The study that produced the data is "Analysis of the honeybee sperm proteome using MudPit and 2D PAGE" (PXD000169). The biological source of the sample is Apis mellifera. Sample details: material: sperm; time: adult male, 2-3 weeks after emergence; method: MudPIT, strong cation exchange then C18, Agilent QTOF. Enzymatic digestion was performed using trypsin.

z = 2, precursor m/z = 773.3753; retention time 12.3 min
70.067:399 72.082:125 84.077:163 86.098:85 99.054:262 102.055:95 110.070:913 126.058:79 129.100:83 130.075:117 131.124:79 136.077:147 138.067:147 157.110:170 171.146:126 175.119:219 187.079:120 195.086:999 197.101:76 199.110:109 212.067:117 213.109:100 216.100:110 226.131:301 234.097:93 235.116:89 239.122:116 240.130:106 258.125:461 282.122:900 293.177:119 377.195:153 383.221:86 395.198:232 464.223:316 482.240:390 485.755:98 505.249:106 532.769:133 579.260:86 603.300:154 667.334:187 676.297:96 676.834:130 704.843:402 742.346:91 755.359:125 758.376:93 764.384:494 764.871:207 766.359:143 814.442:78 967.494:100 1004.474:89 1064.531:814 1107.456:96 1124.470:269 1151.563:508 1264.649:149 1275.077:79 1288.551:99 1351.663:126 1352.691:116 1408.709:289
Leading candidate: HGSISPPKYWSMR, probability 0.90
Modified residues: none
Molecular formula: C70H104N20O18S
Theoretical neutral mass: 1544.7558 Da
Precursor mass error: -12.8 ppm
Matched intensity: 63%
Organism: Apis mellifera
Observed mass: 1544.736 Da
Stretches of unproven order: P6-K8, W10-M12
Fragment annotation: b2 at 195.09, H immonium at 110.07, b3 at 282.12, y8 at 1064.53, y9 at 1151.56, parent-H2O^2 at 764.38, y12^2 at 704.84, P immonium at 70.07, b5 at 482.24, b5-H2O at 464.22, y12 at 1408.71, b4 at 395.20, y1 at 175.12, parent-NH3^2 at 764.87, y11-H2O^2 at 667.33, y1-H2O at 157.11, b4-H2O at 377.20, y10 at 1264.65, Y immonium at 136.08, y8^2 at 532.77, y11 at 1351.66, b9 at 967.49, y5 at 742.35, y4 at 579.26, L/I immonium at 86.10